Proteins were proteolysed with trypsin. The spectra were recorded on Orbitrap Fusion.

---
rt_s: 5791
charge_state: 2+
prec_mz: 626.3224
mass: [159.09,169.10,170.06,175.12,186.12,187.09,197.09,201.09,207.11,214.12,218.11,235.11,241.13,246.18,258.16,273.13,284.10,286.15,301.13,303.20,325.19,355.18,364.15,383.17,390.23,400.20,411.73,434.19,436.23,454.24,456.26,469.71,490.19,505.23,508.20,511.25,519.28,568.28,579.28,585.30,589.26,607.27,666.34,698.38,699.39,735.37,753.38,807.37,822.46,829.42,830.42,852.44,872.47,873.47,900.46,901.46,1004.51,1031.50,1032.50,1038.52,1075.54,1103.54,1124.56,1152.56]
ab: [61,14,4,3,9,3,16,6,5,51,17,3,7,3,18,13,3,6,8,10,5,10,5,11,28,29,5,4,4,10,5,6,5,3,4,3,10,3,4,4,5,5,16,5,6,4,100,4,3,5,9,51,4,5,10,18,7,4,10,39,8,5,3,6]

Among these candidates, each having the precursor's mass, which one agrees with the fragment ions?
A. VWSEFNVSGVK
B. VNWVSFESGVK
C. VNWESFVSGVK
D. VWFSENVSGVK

Option B, VNWVSFESGVK. Match counts for b and y ions: 5 for A, 11 for B, 8 for C and 5 for D.

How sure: high, 99%
What each peak is: 753.38 = y7 | 159.09 = immonium W | 214.12 = b2 | 852.44 = y8 | 1038.52 = y9 | 400.20 = b3 | 390.23 = y4 | 258.16 = internal-WV-CO | 666.34 = y6 | 197.09 = b2-NH3 | 273.13 = internal-NW-CO | 383.17 = b3-NH3 | 303.20 = y3 | 519.28 = y5 | 186.12 = a2 | 301.13 = internal-NW | 1152.56 = y10 | 286.15 = internal-WV | 364.15 = internal-SFE | 207.11 = internal-SF-CO | 735.37 = y7-H2O | 511.25 = y9-NH3 2+ | 235.11 = internal-SF | 246.18 = y2
Probable co-eluting peptide: ARIDELMAMAQ [z=2] - 218.11 = y2 | 585.30 = b5 | 698.38 = b6 | 829.42 = b7 | 900.46 = b8 | 1031.50 = b9